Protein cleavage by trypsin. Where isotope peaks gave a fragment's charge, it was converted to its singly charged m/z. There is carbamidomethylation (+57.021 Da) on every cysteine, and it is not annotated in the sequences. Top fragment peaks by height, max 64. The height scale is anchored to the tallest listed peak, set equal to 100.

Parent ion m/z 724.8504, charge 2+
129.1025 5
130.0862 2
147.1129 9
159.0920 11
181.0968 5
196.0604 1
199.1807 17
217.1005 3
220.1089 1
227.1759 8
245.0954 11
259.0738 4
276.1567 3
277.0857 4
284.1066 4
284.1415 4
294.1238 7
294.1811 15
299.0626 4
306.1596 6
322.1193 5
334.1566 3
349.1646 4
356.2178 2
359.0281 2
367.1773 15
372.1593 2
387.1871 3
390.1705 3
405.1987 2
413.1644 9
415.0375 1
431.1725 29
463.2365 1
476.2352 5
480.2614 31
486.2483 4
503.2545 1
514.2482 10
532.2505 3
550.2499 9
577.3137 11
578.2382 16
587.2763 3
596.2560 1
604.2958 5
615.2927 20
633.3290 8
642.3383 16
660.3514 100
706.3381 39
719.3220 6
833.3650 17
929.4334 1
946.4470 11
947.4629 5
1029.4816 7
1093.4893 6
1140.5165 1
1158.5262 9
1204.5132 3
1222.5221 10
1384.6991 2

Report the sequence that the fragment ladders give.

Converting the precursor at m/z 724.8504 (2+) to neutral mass gives 1447.686 Da.

For the y series, read from the C-terminus and start from water plus a proton (19.018):
y1 147.1129: +128.0951 = K
y2 276.1567: +129.0438 = E
y3 405.1987: +129.0420 = E
y4 476.2352: +71.0365 = A
y5 604.2958: +128.0606 = Q
y6 719.3220: +115.0262 = D
y7 833.3650: +114.0430 = N
y8 946.4470: +113.0820 = L/I
y9 1093.4893: +147.0423 = M(+15.99)
y10 1222.5221: +129.0328 = E
Going from the last y ion to the whole peptide (MH+): 226.17 = maybe L/I + L/I

The b series is read from the N-terminus and starts from a proton (1.007):
b2 227.1759: +226.1686 = maybe L/I + L/I
b3 356.2178: +129.0419 = E
b4 503.2545: +147.0367 = M(+15.99)

These steps get as far as [226.1686 Da]EM[Oxidation]LNDQAEEK, leaving the gaps open. L stands for leucine or isoleucine, which have the same mass.

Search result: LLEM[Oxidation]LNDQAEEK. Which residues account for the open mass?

226.1686 Da is LL, whose residues add up to 226.168.
Total: 1447.686 Da calculated, 1447.686 Da from the precursor.

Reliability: 0.99
Assignments: 833.3650 is y7 | 199.1807 is a2 | 946.4470 is y8 | 1222.5221 is y10 | 147.1129 is y1 | 1158.5262 is y10-CH4SO | 227.1759 is b2 | 1029.4816 is y9-CH4SO | 719.3220 is y6 | 1093.4893 is y9 | 476.2352 is y4 | 129.1025 is y1-H2O | 604.2958 is y5 | 1204.5132 is y10-H2O | 390.1705 is int(LEM[Oxidation]) | 276.1567 is y2 | 387.1871 is y3-H2O | 405.1987 is y3 | 130.0862 is y1-NH3 | 356.2178 is b3 | 372.1593 is int(LEM[Oxidation]-H2O) | 503.2545 is b4